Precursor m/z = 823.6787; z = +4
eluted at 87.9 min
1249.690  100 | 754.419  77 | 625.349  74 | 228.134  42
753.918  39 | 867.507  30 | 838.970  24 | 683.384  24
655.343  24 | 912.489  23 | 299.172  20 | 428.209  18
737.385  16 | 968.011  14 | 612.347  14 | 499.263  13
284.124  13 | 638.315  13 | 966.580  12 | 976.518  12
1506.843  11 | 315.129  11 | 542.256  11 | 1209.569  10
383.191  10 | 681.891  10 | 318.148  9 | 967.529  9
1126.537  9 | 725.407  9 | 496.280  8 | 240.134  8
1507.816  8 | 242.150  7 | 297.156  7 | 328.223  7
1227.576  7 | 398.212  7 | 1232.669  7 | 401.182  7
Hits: {"NIAENLVEDGATLQM[+15.9949]GIGSIPDAVLAALTNHK": "very strong"}
Molecular formula: C141H235N39O49S
Calculated mass: 3290.6817 Da
Error: +1.2 ppm
Explained intensity: 80%
Bond coverage: 19 of 31
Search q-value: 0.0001
Protein match: Acetyl-CoA hydrolase (PSYICH_LOCUS1176, A0A9P0CIF1)
Organism: Psylliodes chrysocephalus
Precursor neutral mass: 3290.686 Da
Peak labels: [(228.134, "b2"), (242.150, "internal LQ"), (284.124, "internal PDA"), (299.172, "b3"), (315.129, "internal AEN"), (318.148, "internal M[+15.9949]GI"), (383.191, "internal PDAV"), (398.212, "y3"), (496.280, "internal PDAVL"), (499.263, "y4"), (542.256, "b5"), (612.347, "y5"), (625.349, "y12++"), (638.315, "b6-NH3"), (655.343, "b6"), (681.891, "y13++"), (683.384, "y6"), (725.407, "y14++"), (737.385, "b7-NH3"), (753.918, "y15++"), (838.970, "y17++"), (867.507, "y8"), (912.489, "y18++"), (966.580, "y9"), (968.011, "y19-NH3++"), (976.518, "y19++"), (1126.537, "b11"), (1209.569, "b12-H2O"), (1227.576, "b12"), (1232.669, "y12-NH3"), (1249.690, "y12")]

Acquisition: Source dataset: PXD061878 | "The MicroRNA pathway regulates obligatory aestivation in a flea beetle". The sample comes from Psylliodes chrysocephalus. Experimental condition: material: whole body, adult females (pool of 4). The protease here was trypsin. The spectra come from Q Exactive, and fragmentation was by HCD.